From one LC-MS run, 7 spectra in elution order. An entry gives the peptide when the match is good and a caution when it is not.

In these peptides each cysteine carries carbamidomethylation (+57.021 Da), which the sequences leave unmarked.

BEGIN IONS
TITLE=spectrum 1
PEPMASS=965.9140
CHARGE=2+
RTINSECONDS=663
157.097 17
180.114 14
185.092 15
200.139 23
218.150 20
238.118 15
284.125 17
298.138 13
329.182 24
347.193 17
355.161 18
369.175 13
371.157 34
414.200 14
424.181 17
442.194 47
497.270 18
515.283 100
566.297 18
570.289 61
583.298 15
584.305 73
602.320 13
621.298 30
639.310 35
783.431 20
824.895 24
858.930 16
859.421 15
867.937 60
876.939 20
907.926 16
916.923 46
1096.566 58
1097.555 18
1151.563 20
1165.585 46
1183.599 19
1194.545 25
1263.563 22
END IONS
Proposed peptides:
1. SPGEAKS(ph)PSEAKS(ph)PAEAK, 95%
Share of listed intensity explained: 69%
Source protein: Neurofilament heavy polypeptide (Nefh, P19246)
Stretches of unproven order: S1-P2, G3-E4, P8-S13, P14-A15, A17-K18
Labelled peaks: 515.283 = y5; 584.305 = y6-H3PO4; 570.289 = b6; 1096.566 = y11-H3PO4; 442.194 = b5; 916.923 = p-H3PO4(2+); 639.310 = b7-H3PO4; 371.157 = b4; 1194.545 = y11; 329.182 = y3-H2O; 200.139 = y2-H2O; 1263.563 = y12-H3PO4; 1151.563 = b12-H3PO4; 783.431 = y8-H3PO4; 218.150 = y2; 355.161 = int PGEA; 497.270 = y5-H2O; 284.125 = int PGE; 424.181 = b5-H2O; 347.193 = y3; 157.097 = a2; 185.092 = b2; 414.200 = a5; 298.138 = int PAE; 369.175 = int PAEA

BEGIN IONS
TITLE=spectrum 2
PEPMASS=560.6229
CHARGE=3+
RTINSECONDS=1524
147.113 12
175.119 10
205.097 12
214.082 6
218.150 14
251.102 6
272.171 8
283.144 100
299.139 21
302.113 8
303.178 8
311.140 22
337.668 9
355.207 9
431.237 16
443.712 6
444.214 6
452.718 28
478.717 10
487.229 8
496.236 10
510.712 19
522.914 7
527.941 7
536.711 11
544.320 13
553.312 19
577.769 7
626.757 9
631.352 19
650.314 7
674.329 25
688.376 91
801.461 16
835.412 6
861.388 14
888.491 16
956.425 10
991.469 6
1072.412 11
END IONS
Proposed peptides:
1. KKSPSS(ph)PSLGSLQQR, 40%
2. KKS(ph)PSSPSLGSLQQR, 40%
3. KKSPS(ph)SPSLGSLQQR, 15%
Source protein: CAP-Gly domain-containing linker protein 3 (Clip3, B9EHT4)
Labelled peaks under the best match: 688.376 = y6; 631.352 = y5; 801.461 = y7; 888.491 = y8; 431.237 = y3; 861.388 = b8-H2O; 544.320 = y4; 175.119 = y1; 303.178 = y2

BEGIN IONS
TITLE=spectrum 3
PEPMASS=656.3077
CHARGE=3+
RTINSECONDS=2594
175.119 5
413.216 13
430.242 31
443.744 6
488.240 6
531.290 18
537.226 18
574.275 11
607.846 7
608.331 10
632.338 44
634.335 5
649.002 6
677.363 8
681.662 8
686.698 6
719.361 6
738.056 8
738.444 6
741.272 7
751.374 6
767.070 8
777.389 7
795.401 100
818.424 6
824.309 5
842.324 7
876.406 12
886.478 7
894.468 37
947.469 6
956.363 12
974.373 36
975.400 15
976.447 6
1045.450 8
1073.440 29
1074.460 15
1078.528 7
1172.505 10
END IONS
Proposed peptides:
1. NRSS(ph)FSTNVVYTTPGTR, 55%
2. NRS(ph)SFSTNVVYTTPGTR, 40%
Source protein: Adenylate cyclase type 1 (Adcy1, O88444)
Labelled peaks under the best match: 795.401 = y7; 632.338 = y6; 894.468 = y8; 974.373 = b8; 430.242 = y4; 1073.440 = b9; 537.226 = b9(2+); 531.290 = y5; 413.216 = y4-NH3; 956.363 = b8-H2O; 876.406 = b8-H3PO4; 574.275 = b5-H3PO4; 1172.505 = b10; 1045.450 = a9; 842.324 = b7-H2O; 777.389 = y7-H2O; 741.272 = b6-H2O; 488.240 = b9-H3PO4(2+); 175.119 = y1

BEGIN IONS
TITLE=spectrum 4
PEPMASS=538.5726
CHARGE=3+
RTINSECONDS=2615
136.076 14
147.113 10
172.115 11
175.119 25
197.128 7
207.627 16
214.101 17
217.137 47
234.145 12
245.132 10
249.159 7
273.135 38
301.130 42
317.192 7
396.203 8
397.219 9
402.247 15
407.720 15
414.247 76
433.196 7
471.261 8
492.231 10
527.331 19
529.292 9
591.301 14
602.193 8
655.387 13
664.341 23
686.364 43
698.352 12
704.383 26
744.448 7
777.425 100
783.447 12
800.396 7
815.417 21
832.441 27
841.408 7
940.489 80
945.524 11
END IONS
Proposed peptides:
1. SSSCES(ph)LGAQLPAAR, 35%
2. SS(ph)SCESLGAQLPAAR, 20%
3. S(ph)SSCESLGAQLPAAR, 20%
4. SSS(ph)CESLGAQLPAAR, 15%
Source protein: Phosphatidylinositol-3,5-bisphosphate 3-phosphatase MTMR2 (Mtmr2, Q9Z2D1)
Labelled peaks under the best match: 414.247 = y4; 175.119 = y1; 527.331 = y5; 207.627 = y4(2+); 655.387 = y6; 783.447 = y8; 397.219 = y4-NH3; 317.192 = y3
Probable co-eluting peptide: HYLFDVQR, 2+, precursor 539.28. Ions: 301.130 = b2; 402.247 = y3; 664.341 = y5; 777.425 = y6; 940.489 = y7

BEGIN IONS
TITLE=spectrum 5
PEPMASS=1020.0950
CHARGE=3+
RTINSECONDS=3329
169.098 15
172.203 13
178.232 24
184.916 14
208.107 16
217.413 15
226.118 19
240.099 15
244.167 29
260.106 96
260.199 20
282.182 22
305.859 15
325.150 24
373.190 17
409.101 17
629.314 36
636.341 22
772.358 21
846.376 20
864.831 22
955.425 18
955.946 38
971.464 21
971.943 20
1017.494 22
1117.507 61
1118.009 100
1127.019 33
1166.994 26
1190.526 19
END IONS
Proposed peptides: none found

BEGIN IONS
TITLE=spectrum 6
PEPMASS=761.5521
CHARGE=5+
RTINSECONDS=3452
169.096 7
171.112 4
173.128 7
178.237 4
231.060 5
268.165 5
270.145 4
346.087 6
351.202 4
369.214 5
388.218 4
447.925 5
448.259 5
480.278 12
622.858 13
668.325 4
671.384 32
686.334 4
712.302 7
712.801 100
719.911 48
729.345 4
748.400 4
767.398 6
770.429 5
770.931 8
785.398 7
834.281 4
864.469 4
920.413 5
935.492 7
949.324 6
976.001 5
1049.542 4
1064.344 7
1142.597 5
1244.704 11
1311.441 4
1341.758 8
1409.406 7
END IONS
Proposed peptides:
1. TVSETPAVPPVS(ph)EDEDDDDDATPPPVIAPRPEHTK, 80%
2. TVSETPAVPPVSEDEDDDDDAT(ph)PPPVIAPRPEHTK, 5%
3. other, 15%
Source protein: non-specific serine/threonine protein kinase (Pak1, G5E884)
Labelled peaks under the best match: 719.911 = y13(2+); 671.384 = y12(2+); 622.858 = y11(2+); 480.278 = y13(3+); 1244.704 = y11; 770.931 = y14(2+) iso1; 1341.758 = y12; 173.128 = a2; 785.398 = b8; 935.492 = y8; 169.096 = int PA; 346.087 = int DDD; 767.398 = b8-H2O; 448.259 = y12(3+) iso1; 369.214 = int TPAV; 447.925 = y12(3+); 770.429 = y14(2+); 231.060 = int DD; 268.165 = int PAV; 686.334 = b7; 864.469 = y7; 668.325 = b7-H2O; 270.145 = b3-H2O; 729.345 = y20(3+); 171.112 = int AV

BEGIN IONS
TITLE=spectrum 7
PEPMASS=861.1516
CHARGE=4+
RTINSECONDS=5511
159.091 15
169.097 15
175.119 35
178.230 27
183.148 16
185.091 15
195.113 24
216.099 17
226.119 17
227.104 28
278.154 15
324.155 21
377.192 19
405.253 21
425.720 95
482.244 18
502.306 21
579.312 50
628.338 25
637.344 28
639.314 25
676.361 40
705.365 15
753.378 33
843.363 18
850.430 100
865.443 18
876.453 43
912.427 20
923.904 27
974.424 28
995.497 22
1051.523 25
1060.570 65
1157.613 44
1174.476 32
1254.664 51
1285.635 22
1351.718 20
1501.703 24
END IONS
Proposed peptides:
1. GSSIHS(ph)GPEELPT(ph)PPEPAFPPPPLPPWASHR, 40%
2. GSS(ph)IHSGPEELPT(ph)PPEPAFPPPPLPPWASHR, 25%
3. GS(ph)SIHSGPEELPT(ph)PPEPAFPPPPLPPWASHR, 20%
4. other, 15%
Source protein: Rab11 family-interacting protein 5 (Rab11fip5, Q6ZQ33)
Labelled peaks under the best match: 850.430 = y7; 425.720 = y7(2+); 1060.570 = y9; 1254.664 = y11; 579.312 = y10(2+); 1157.613 = y10; 676.361 = y12(2+); 175.119 = y1; 753.378 = y6; 1174.476 = b11; 227.104 = int PE; 639.314 = int PPEPAF; 195.113 = int PP; 324.155 = int PPE; 1351.718 = y12; 377.192 = y6(2+); 482.244 = b5; 159.091 = W immonium; 169.097 = int PA

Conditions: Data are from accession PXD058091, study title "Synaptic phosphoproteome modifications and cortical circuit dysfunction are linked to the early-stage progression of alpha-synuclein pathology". Taxonomy: Mus musculus. Enzyme: trypsin. The instrument was Orbitrap Fusion Lumos, and the fragmentation method was HCD.